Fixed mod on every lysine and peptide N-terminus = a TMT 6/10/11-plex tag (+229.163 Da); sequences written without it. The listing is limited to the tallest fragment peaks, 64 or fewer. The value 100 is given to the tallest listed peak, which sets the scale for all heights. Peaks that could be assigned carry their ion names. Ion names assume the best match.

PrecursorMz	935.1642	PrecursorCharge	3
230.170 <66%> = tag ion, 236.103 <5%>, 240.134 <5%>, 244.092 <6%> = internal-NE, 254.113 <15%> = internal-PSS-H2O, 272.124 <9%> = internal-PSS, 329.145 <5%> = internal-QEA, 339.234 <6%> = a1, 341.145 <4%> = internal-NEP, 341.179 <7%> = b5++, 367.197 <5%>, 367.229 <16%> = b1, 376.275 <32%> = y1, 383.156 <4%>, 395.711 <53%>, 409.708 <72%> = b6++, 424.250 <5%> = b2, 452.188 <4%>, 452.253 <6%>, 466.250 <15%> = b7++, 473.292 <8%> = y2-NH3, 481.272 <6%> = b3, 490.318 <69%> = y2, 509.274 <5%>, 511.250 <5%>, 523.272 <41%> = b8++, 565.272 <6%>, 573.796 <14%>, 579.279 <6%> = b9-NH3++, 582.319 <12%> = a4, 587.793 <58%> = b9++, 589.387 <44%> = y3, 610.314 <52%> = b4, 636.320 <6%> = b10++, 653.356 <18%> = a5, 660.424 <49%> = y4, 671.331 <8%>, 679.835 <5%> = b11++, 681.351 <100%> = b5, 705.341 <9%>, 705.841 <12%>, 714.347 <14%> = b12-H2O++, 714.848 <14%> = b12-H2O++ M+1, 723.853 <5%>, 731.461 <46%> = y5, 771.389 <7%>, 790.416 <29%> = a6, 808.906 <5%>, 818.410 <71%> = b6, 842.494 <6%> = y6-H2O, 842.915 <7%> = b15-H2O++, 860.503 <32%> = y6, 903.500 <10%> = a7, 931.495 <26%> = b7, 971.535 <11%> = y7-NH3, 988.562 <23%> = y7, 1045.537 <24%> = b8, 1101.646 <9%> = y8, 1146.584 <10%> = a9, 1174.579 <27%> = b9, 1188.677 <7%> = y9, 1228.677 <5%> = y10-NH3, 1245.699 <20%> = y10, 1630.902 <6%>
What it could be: {"HGGEAHINEPSSIGSLQEAAVNK": "99%"}
Mods: only the fixed ones
Precursor error: +1.5 ppm
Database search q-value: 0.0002
Protein match: Glutamate synthase [NADH] (Glts, M9NFH8)
Precursor neutral mass: 2802.471 Da
Residues whose order the peaks leave open: S12-I13

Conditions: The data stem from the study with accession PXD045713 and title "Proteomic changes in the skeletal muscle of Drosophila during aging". The analysed material came from Drosophila melanogaster. Experimental condition: run type: fraction series; strain: w1118; material: thorax (skeletal muscle), male; mixed conditions: age 1 week and 8 weeks; fraction: 8. Digest: trypsin. Run on Orbitrap Fusion, fragmented with HCD.